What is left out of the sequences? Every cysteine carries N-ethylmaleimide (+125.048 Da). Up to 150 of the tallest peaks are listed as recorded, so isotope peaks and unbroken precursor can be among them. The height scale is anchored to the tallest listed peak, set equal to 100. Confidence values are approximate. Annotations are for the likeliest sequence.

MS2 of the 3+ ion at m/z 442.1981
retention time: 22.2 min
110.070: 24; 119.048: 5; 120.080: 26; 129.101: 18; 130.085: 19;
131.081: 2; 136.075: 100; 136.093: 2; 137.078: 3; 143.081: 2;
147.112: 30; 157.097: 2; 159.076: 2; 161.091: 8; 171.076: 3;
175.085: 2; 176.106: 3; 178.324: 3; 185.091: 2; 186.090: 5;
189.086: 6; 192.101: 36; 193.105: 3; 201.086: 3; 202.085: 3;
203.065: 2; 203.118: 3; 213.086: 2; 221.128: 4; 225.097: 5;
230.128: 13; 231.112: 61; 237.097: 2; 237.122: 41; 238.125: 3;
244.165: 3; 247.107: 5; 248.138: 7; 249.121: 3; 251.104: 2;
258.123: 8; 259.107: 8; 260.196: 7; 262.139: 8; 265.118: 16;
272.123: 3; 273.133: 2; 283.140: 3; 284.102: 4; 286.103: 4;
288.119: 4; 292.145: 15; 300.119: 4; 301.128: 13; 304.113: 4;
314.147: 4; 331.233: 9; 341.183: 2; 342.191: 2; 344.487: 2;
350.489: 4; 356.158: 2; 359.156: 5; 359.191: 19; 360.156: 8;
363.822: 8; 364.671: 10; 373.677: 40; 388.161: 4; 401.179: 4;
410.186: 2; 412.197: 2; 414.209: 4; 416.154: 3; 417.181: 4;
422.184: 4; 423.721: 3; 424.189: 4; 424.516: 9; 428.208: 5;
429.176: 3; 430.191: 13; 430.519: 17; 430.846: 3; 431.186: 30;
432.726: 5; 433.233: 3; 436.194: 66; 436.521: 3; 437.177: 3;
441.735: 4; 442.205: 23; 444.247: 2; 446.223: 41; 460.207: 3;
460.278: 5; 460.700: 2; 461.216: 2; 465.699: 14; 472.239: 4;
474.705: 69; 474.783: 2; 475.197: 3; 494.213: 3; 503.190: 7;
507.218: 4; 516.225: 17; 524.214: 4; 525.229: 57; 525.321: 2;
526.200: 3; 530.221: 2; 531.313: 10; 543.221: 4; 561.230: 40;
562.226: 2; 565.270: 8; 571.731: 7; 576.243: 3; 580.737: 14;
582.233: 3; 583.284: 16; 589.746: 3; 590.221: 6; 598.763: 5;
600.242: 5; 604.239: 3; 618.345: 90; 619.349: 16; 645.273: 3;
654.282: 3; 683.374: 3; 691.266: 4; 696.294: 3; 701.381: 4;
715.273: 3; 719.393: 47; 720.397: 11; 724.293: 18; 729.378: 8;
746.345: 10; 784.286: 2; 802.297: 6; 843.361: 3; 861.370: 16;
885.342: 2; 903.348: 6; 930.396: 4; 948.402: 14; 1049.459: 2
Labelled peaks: 110.070 is H immonium | 120.080 is F immonium | 129.101 is y(1)-H2O+ | 130.085 is y(1)-NH3+ | 136.075 is Y immonium | 137.078 is Y immonium isotope | 147.112 is y(1)+ | 157.097 is int SP-CO | 161.091 is int TS-CO | 171.076 is int TS-H2O | 185.091 is int SP | 189.086 is int TS | 203.065 is int SD | 213.086 is int PD | 221.128 is int FT-CO | 225.097 is int HS | 231.112 is int FT-H2O | 248.138 is a(2)+ | 249.121 is int FT | 258.123 is b(2)-H2O+ | 259.107 is b(2)-NH3+ | 262.139 is y(2)+ | 273.133 is int YH-CO | 283.140 is y(5)-H2O++ | 286.103 is int TSD-H2O | 292.145 is y(5)++ | 300.119 is int SPD | 301.128 is int YH | 304.113 is int TSD | 341.183 is y(3)-H2O+ | 350.489 is y(9)+++ | 359.191 is y(3)+ | 360.156 is b(3)-NH3+ | 364.671 is y(6)-H2O++ | 373.677 is y(6)++ | 388.161 is int YHS | 416.154 is int DYH | 422.184 is y(7)-H2O++ | 428.208 is y(4)-H2O+ | 431.186 is y(7)++ | 436.194 is prec-H2O+++ | 436.521 is prec-NH3+++ | 437.177 is int HSPD | 446.223 is y(4)+ | 465.699 is y(8)-H2O++ | 474.705 is y(8)++ | 503.190 is int SDYH | 516.225 is y(9)-H2O++ | 525.229 is y(9)++ | 561.230 is b(5)-H2O+ | 565.270 is y(5)-H2O+ | 580.737 is b(10)-H2O++ | 583.284 is y(5)+ | 598.763 is y(10)++ | 724.293 is b(6)-H2O+ | 746.345 is y(6)+ | 843.361 is y(7)-H2O+ | 861.370 is y(7)+ | 930.396 is y(8)-H2O+ | 948.402 is y(8)+ | 1049.459 is y(9)+
Peptide candidates:
#1 QFTSDYHSPDK 99%
Modifications: none | Precursor error: -0.5 ppm | Matched intensity: 61% | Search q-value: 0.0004 | Stretches of unproven order: none
Likely co-fragmented peptide: YTSAEALK, 2+, precursor 441.73. Ions: 260.196 is y(2)+ | 265.118 is b(2)+ | 331.233 is y(3)+ | 460.278 is y(4)+ | 531.313 is y(5)+ | 618.345 is y(6)+ | 719.393 is y(7)+

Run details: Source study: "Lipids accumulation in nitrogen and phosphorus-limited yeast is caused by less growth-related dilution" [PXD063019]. Organisms in this study: Yarrowia lipolytica and Rhodotorula toruloides. Sample details: strain: IFO0880; material: cells; method: label-free data-dependent acquisition, Orbitrap Fusion Lumos. The proteins had been digested by trypsin. Spectra were acquired by HCD fragmentation.